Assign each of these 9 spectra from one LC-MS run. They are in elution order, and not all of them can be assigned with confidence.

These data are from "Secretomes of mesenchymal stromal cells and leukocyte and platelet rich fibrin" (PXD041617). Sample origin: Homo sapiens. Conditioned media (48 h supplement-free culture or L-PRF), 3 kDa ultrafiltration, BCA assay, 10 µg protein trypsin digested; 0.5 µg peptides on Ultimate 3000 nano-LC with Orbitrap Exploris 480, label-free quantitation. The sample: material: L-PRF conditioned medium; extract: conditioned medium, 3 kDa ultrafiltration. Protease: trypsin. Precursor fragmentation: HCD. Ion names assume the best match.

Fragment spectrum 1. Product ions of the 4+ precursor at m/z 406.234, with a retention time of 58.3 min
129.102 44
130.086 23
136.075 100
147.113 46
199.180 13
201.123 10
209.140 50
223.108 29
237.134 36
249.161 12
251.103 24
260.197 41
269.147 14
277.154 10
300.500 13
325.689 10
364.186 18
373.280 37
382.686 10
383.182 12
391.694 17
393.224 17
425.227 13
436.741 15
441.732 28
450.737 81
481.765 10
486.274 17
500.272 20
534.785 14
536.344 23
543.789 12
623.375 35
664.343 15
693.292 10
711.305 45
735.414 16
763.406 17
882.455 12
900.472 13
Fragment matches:
ion	m/z
y1	147.113
y2	260.197
y3	373.280
y4	536.344
y5	623.375
b2	237.134
b5++	269.147
b6++	325.689
b8	900.472
b8++	450.737
b9++	500.272
b10++	543.789
y1-H2O	129.102
y1-NH3	130.086
b8-H2O	882.455
b8-H2O++	441.732
b10-H2O++	534.785
a2	209.140
YS-CO internal	223.108
LY-CO internal	249.161
YS internal	251.103
LY internal	277.154
LYS internal	364.186
imm. Y	136.075
Suggested sequence: HVGSRLYSVSYLLK
Est. probability: 99%
Bonds covered: 9 of 13; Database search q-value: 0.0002; Measured neutral mass: 1620.907 Da

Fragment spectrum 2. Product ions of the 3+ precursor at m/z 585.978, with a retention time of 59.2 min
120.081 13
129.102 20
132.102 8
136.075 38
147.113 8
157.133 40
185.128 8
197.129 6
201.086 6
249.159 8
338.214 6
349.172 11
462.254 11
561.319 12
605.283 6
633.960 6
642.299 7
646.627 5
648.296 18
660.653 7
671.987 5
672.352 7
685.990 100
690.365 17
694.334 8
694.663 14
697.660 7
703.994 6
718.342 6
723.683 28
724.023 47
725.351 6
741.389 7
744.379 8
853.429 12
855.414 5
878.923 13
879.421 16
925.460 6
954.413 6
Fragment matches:
ion	m/z
y1	147.113
y3	349.172
y4	462.254
y5	561.319
y6	690.365
y7	853.429
y1-H2O	129.102
y6-H2O	672.352
imm. F	120.081
imm. Y	136.075
Suggested sequence: KFKEVAEAYEVLSDK
Est. probability: 90%
Bonds covered: 6 of 14; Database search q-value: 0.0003; Measured neutral mass: 1754.912 Da

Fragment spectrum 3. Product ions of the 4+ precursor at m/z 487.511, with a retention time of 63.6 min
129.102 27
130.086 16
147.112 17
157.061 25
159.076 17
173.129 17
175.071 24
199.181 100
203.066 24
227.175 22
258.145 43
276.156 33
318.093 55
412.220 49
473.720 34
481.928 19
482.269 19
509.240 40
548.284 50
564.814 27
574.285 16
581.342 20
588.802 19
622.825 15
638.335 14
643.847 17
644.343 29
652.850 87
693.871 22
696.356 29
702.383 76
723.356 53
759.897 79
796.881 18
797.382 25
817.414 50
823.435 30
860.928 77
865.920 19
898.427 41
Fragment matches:
ion	m/z
y1	147.112
y2	276.156
y6	823.435
y6++	412.220
y10++	652.850
y11++	702.383
y12++	759.897
y13++	817.414
y14++	860.928
y14+++	574.285
b2	227.175
b11++	644.343
b12+++	481.928
y1-H2O	129.102
y1-NH3	130.086
y2-H2O	258.145
y10-H2O++	643.847
y11-NH3++	693.871
a2	199.181
SD-CO internal	175.071
SD internal	203.066
SDD internal	318.093
PIRD internal	482.269
IRDY internal	548.284
Suggested sequence: ILSDDVPIRDYRIDEK
Est. probability: 99%
Bonds covered: 10 of 15; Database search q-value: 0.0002; Measured neutral mass: 1946.015 Da

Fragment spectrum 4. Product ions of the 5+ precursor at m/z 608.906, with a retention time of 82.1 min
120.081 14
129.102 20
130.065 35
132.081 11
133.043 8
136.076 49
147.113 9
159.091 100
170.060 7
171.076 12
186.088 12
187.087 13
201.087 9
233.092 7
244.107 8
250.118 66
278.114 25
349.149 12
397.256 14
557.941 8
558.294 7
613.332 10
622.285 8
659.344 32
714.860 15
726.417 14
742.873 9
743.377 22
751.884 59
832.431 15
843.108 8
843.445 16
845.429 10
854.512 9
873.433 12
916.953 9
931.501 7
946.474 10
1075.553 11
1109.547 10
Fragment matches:
ion	m/z
y1	147.113
y3	397.256
y5	613.332
y6	726.417
y7	854.512
y11++	659.344
y13++	751.884
y15++	873.433
y16++	916.953
b2	278.114
b3	349.149
b9	946.474
b10	1109.547
y1-H2O	129.102
y12-NH3++	714.860
y13-H2O++	742.873
y13-NH3++	743.377
a2	250.118
GQ internal	186.088
AE internal	201.087
GW internal	244.107
imm. F	120.081
imm. Y	136.076
imm. W	159.091
Suggested sequence: NYAEVGRVGYVSGWGQSDNFKLTDHLK
Est. probability: 99%
Bonds covered: 13 of 26; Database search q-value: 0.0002; Measured neutral mass: 3039.494 Da

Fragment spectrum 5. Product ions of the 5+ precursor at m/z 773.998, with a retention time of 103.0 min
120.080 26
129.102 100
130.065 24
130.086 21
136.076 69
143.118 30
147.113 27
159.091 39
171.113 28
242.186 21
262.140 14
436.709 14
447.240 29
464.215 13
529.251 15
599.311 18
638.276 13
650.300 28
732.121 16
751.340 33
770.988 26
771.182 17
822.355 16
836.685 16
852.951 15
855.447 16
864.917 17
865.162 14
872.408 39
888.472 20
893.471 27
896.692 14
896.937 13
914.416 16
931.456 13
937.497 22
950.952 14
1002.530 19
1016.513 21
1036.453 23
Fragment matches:
ion	m/z
y1	147.113
y2	262.140
y5	599.311
y8	872.408
y8++	436.709
y10++	529.251
b2	171.113
y1-H2O	129.102
y1-NH3	130.086
a2	143.118
imm. F	120.080
imm. Y	136.076
imm. W	159.091
Suggested sequence: AVLKGGPLDGTYRLIQFHFHWGSLDGQGSEHTVDK
Est. probability: 60%
Other contenders: none of these, probability 40%
Measured neutral mass: 3864.954 Da

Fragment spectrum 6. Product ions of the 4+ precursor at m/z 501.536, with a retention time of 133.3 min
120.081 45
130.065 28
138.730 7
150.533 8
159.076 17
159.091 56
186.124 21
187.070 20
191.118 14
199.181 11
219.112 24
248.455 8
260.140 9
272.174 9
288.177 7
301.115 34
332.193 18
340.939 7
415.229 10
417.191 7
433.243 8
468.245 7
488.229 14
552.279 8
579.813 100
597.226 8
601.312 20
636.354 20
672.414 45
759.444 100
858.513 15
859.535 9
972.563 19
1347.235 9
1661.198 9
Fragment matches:
ion	m/z
y6	672.414
y7	759.444
y8	858.513
y9	972.563
y11++	579.813
y12++	636.354
b2	219.112
b3	332.193
a2	191.118
GE-CO internal	159.076
GE internal	187.070
GEN internal	301.115
imm. F	120.081
imm. W	159.091
Suggested sequence: FALITWIGENVSGLQRAK
Est. probability: 90%
Bonds covered: 8 of 17; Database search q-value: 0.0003; Measured neutral mass: 2002.115 Da

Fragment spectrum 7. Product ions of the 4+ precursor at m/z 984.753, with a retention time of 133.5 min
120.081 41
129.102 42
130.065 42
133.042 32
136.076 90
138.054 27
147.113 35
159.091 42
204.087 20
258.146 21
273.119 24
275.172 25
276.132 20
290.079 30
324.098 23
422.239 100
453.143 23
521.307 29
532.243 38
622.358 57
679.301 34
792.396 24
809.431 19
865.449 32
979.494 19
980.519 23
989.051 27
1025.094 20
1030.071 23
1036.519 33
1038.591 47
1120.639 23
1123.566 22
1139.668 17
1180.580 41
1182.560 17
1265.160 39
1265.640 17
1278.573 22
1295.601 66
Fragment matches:
ion	m/z
y1	147.113
y2	275.172
y3	422.239
y4	521.307
y5	622.358
y7	865.449
y8	979.494
y9	1036.519
y10	1123.566
y11	1180.580
y12	1295.601
b3	273.119
b7	809.431
b17++	989.051
b18++	1038.591
y1-H2O	129.102
y2-NH3	258.146
y12-NH3	1278.573
b5-NH3	532.243
b6-NH3	679.301
b7-NH3	792.396
b18-NH3++	1030.071
QF internal	276.132
C[Carbamidomethyl]E internal	290.079
YC[Carbamidomethyl]E internal	453.143
imm. F	120.081
imm. C(cam)	133.042
imm. Y	136.076
imm. W	159.091
Suggested sequence: QSGLYFIKPLKANQQFLVYC[Carbamidomethyl]EIDGSGNGWTVFQK
Est. probability: 90%
Bonds covered: 15 of 33; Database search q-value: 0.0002; Measured neutral mass: 3934.983 Da

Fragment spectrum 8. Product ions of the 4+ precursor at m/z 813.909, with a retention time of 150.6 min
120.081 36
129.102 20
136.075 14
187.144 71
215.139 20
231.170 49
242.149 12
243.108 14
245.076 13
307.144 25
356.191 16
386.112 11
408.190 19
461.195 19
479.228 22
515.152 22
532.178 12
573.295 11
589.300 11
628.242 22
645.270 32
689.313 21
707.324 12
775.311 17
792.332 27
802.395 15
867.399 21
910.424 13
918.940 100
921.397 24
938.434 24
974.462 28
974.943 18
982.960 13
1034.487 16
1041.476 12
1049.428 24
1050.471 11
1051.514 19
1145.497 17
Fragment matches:
ion	m/z
y2	307.144
y3	408.190
y4	479.228
y14++	918.940
y15++	982.960
b2	215.139
b6	707.324
y1-H2O	129.102
y14-NH3++	910.424
y15-NH3++	974.462
b6-H2O	689.313
b7-H2O	802.395
a2	187.144
IQ internal	242.149
QN internal	243.108
DE internal	245.076
IQN internal	356.191
imm. F	120.081
imm. Y	136.075
Suggested sequence: TLDEFTIIQNLQPQYQFRDYFIATC[Carbamidomethyl]K
Est. probability: 90%
Bonds covered: 7 of 25; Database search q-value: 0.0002; Measured neutral mass: 3251.607 Da

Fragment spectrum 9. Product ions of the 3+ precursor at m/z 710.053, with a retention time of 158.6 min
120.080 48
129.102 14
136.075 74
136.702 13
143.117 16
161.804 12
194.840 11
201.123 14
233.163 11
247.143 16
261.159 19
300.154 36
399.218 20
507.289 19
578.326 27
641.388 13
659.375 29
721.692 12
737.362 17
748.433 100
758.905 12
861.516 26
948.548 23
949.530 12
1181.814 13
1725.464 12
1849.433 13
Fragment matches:
ion	m/z
y4	507.289
y5	578.326
y7	748.433
y8	861.516
y9	948.548
b3	300.154
b4	399.218
b6	659.375
y1-H2O	129.102
SI internal	201.123
FL-CO internal	233.163
VF internal	247.143
FL internal	261.159
imm. F	120.080
imm. Y	136.075
Suggested sequence: ADIVFLVDGSYSIGIANFVK
Est. probability: 90%
Bonds covered: 8 of 19; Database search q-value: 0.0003; Measured neutral mass: 2127.137 Da